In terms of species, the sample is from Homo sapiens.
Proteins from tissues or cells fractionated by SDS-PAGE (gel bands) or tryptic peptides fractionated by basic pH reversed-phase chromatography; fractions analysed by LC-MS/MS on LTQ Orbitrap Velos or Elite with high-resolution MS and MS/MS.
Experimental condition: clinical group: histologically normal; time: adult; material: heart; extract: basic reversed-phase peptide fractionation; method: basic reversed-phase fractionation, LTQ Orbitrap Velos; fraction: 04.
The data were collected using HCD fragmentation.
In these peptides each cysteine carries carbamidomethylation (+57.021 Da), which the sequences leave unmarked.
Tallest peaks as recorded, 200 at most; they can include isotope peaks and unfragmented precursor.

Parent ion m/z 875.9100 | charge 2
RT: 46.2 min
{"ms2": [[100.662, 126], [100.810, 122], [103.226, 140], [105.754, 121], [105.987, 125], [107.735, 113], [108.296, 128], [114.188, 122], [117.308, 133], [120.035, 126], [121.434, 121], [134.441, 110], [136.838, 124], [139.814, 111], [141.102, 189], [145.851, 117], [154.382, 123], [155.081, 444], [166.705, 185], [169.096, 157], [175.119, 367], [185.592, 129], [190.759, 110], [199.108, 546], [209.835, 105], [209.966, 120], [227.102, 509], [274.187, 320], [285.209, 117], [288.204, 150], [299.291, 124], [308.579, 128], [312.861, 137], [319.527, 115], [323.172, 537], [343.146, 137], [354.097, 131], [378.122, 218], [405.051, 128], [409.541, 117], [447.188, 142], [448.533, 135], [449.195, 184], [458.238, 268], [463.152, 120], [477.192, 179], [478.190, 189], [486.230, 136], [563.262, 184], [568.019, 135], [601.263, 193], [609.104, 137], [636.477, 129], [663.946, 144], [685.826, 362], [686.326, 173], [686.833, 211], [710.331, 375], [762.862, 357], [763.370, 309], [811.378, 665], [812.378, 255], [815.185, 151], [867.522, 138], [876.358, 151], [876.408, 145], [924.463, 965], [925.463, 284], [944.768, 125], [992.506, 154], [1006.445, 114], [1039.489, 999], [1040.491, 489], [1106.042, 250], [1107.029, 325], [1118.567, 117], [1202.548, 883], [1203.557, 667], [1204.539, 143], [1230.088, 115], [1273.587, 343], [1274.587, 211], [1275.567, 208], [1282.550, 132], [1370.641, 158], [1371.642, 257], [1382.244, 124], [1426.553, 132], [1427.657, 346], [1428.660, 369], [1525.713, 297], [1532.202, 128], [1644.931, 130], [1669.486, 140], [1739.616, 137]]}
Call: PEPGPAYDLTFCEVR
ID confidence: secure
Modified residues: only the fixed ones
Molecular formula: C78H115N19O25S
Precursor mass error: +1.3 ppm
Explained intensity: 53%
From protein: Myomesin-2 (MYOM2, P54296)
Species: Homo sapiens
Observed mass: 1749.805 Da
Order not fixed by the main ion series: P1-E2, C12-E13
Peak identities: 1039.489 [y8] | 924.463 [y7] | 1202.548 [y9] | 1203.557 [y9 13C] | 811.378 [y6] | 199.108 [a2] | 323.172 [PGPA internal] | 227.102 [b2] | 1040.491 [y8 13C] | 710.331 [y5] | 1428.660 [y12 13C] | 175.119 [y1] | 685.826 [y11²⁺] | 762.862 [y13²⁺] | 1427.657 [y12] | 1273.587 [y10] | 274.187 [y2] | 763.370 [y13²⁺ 13C] | 925.463 [y7 13C] | 1371.642 [y11 13C] | 812.378 [y6 13C] | 686.833 [y11²⁺ 13C2] | 1274.587 [y10 13C] | 601.263 [PGPAYD internal] | 563.262 [y4] | 686.326 [y11²⁺ 13C] | 1370.641 [y11] | 447.188 [PAYD internal]